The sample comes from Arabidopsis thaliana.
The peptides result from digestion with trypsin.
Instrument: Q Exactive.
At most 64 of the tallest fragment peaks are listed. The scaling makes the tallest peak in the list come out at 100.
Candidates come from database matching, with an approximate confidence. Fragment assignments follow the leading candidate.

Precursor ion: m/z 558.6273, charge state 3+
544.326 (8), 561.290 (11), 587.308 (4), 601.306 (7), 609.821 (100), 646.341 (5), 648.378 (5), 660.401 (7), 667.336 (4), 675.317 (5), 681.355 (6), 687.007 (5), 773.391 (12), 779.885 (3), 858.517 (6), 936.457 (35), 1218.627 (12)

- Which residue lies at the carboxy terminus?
  The residue is arginine (R).

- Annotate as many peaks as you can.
  544.326: y4, 561.290: y8++, 601.306: y9-NH3++, 609.821: y9++, 667.336: y10++, 675.317: int. PK(cam)YND, 773.391: y6, 936.457: y7, 1218.627: y9

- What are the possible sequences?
  LNIDPK(cam)YNDQQLR
Confidence: 90%

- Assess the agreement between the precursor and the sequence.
  The theoretical m/z is 558.6250, which gives an error of +4.1 ppm.

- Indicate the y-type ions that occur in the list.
  y4, y6, y7, y8, y9 and y10.

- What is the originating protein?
  Large ribosomal subunit protein uL1c (RPL1, Q9LY66), residues 156 to 168; it is shared, with other genes numbering 3.

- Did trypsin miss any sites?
  Count: 0.